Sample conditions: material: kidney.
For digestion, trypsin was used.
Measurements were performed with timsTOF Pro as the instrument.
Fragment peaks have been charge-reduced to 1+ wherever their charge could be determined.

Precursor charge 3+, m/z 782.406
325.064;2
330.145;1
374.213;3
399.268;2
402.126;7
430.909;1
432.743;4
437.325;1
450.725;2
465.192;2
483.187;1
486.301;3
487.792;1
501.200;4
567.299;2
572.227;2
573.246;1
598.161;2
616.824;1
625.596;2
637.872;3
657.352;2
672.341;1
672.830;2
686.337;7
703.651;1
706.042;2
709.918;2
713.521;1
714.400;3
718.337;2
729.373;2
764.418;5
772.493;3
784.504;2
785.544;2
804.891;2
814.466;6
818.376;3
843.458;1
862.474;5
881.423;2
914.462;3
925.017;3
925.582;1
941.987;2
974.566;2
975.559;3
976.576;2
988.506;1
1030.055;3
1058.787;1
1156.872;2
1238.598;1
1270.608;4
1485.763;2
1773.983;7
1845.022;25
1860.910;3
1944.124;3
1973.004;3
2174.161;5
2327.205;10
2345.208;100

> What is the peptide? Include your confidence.
1. DGGGDVAFVK(hib)HTTIFEVLPEK | very likely, 85%

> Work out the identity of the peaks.
b5 at 402.13, b6-H2O at 483.19, y4 at 486.30, b6 at 501.20, b7 at 572.23, y11^2+ at 657.35, b13^2+ at 686.34, y6 at 714.40, y12^2+ at 764.42, b9 at 818.38, y7-H2O at 843.46, y8 at 974.57, y17^2+ at 1030.06, b12 at 1270.61, y14 at 1773.98, y15 at 1845.02, b18 at 1973.00, precursor at 2345.21

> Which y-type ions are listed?
y4, y6, y8, y11, y12, y14, y15 and y17.

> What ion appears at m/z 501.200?
For m/z 501.200, the assignment is b6: the first 6 residues (DGGGDV), charge 1+.

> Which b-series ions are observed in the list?
b5, b6, b7, b9, b12, b13 and b18.

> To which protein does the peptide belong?
Serotransferrin (Tf, Q921I1), residues 216 to 236; number of other genes with the same peptide: 1.